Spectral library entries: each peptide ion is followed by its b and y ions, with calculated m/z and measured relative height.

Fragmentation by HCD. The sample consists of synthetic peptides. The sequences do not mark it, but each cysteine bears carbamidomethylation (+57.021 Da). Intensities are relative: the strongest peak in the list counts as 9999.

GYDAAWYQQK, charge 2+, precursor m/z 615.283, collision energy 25
147.113[800][y1] 221.092[3501][b2] 275.171[1000][y2] 336.119[6201][b3] 376.690[200][y5++] 403.230[1400][y3] 407.156[2199][b4] 412.208[300][y6++] 478.193[2600][b5] 505.241[300][y8++]
566.293[5800][y4] 586.772[200][y9++] 664.273[1100][b6] 752.373[9999][y5] 823.410[7499][y6] 827.336[400][b7] 894.447[4299][y7] 955.394[300][b8] 1009.474[7299][y8] 1083.453[300][b9]

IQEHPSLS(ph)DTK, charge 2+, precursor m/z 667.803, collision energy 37
147.113[4599][y1] 242.150[4599][b2] 248.160[9999][y2] 371.193[2400][b3] 508.251[3000][b4] 692.336[600][b6]

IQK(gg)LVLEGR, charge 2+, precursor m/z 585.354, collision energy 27
175.119[200][y1] 232.140[2199][y2] 242.150[3401][b2] 361.183[1999][y3] 464.782[2400][y7++] 474.267[4599][y4] 484.288[3401][b3] 528.812[3601][y8++] 573.336[4599][y5] 597.372[1300][b4]
686.420[7099][y6] 696.440[1300][b5] 809.524[600][b6] 928.557[9999][y7] 938.567[700][b7] 1056.616[600][y8]

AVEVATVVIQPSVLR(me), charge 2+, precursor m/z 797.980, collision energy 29
171.113[1400][b2] 300.155[3899][b3] 399.224[2700][b4] 470.261[1100][b5] 571.309[1000][b6] 585.372[4799][y5] 670.377[500][b7] 713.430[4399][y6] 769.445[600][b8] 826.515[6201][y7]
925.583[9999][y8] 1024.651[3501][y9] 1125.699[5097][y10] 1196.736[3701][y11]

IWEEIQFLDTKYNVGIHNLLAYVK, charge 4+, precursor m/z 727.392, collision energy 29
147.113[1800][y1] 246.181[1100][y2] 300.171[7597][b2] 409.245[600][y3] 429.213[1000][b3] 479.279[1400][y8++] 480.282[1100][y4] 535.821[200][y9++] 558.256[1100][b4] 564.332[800][y10++]
578.330[700][y15+++] 593.366[500][y5] 613.866[500][y11++] 616.672[400][y16+++] 654.367[200][y17+++] 670.888[300][y12++] 703.389[1100][y18+++] 706.450[500][y6] 746.076[1500][y19+++] 752.420[1300][y13++]
783.770[2300][y20+++] 799.398[400][b6] 816.467[700][y14++] 820.493[1400][y7] 826.785[2700][y21+++] 866.991[1899][y15++] 869.799[9999][y22+++] 890.451[200][b14++] 920.818[300][b23+++] 924.504[3000][y16++]
931.825[3798][y23+++] 946.467[400][b7] 957.552[1400][y8] 981.046[3000][y17++] 1054.581[3601][y18++] 1070.636[200][y9] 1101.055[500][b18++] 1118.610[2099][y19++] 1127.657[1500][y10] 1175.152[600][y20++]
1226.726[300][y11] 1239.673[300][y21++] 1249.658[200][b21++] 1503.832[200][y13]